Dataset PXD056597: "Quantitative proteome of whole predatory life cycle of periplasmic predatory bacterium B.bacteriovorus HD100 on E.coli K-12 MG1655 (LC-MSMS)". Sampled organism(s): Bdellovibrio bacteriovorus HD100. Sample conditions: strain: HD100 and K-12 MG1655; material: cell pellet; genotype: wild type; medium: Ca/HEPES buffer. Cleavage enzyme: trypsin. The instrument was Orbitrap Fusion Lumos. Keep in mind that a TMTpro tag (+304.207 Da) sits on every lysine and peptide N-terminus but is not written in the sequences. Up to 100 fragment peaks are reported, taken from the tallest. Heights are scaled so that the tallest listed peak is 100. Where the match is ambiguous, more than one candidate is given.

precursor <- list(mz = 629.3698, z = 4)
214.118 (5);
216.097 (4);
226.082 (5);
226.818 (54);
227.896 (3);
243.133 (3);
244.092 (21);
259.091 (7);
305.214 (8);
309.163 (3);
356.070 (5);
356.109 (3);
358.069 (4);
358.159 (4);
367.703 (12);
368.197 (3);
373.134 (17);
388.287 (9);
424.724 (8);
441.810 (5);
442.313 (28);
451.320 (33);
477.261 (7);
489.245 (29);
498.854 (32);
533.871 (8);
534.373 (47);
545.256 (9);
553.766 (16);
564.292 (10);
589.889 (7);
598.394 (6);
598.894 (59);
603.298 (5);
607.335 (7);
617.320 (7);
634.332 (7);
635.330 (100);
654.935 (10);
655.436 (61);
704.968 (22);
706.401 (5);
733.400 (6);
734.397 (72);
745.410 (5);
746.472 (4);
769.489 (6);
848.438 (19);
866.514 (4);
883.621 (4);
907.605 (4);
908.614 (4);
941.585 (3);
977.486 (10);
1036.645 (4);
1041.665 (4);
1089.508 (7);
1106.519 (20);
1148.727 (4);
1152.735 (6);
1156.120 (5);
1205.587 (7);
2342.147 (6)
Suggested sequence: GDSAVNEEVIEALKK (high, 99%)
Modifications: only the fixed ones
Chemical formula: C92[13C]21H191N21[15N]6O35
Calculated monoisotopic mass: 2513.4523 Da
Bonds covered: 13 of 14
Precursor neutral mass: 2513.450 Da
Peak assignments: internal VN (214.118), internal NE-CO (216.097), internal NE-H2O (226.082), internal IE (243.133), internal NE (244.092), internal EE (259.091), intact tag (305.214), internal EEV (358.159), internal NEE (373.134), y2^2+ (442.313), y1 (451.320), b2 (477.261), y3^2+ (498.854), y4^2+ (534.373), b3 (564.292), y5-H2O^2+ (589.889), y5^2+ (598.894), a4 (607.335), b4-H2O (617.320), b4 (635.330), y6^2+ (655.436), y7^2+ (704.968), a5 (706.401), b5 (734.397), internal EALK (746.472), y8^2+ (769.489), b6 (848.438), y2 (883.621), b7 (977.486), b8 (1106.519), b9 (1205.587)